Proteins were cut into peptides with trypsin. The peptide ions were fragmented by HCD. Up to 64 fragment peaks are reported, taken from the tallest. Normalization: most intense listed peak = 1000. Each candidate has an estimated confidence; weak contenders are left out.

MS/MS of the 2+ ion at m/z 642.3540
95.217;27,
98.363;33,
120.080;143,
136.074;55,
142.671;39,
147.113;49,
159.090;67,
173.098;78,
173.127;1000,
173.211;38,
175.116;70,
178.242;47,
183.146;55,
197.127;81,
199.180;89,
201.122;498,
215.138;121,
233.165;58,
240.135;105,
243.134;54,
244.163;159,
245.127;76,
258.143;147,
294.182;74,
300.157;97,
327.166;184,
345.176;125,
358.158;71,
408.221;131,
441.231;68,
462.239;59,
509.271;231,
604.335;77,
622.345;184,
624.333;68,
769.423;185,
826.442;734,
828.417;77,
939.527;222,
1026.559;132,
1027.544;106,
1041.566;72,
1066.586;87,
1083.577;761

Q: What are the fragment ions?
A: 147.113 is y1 | 294.182 is y2 | 408.221 is y3 | 509.271 is y4 | 769.423 is y6 | 826.442 is y7 | 939.527 is y8 | 1026.559 is y9 | 1083.577 is y10 | 201.122 is b2 | 258.143 is b3 | 345.176 is b4 | 240.135 is b3-H2O | 327.166 is b4-H2O | 173.127 is a2 | 197.127 is int. LT-H2O | 215.138 is int. LT | 120.080 is imm F

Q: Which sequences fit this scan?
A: SLGSLGFLTNFK (confidence 99%)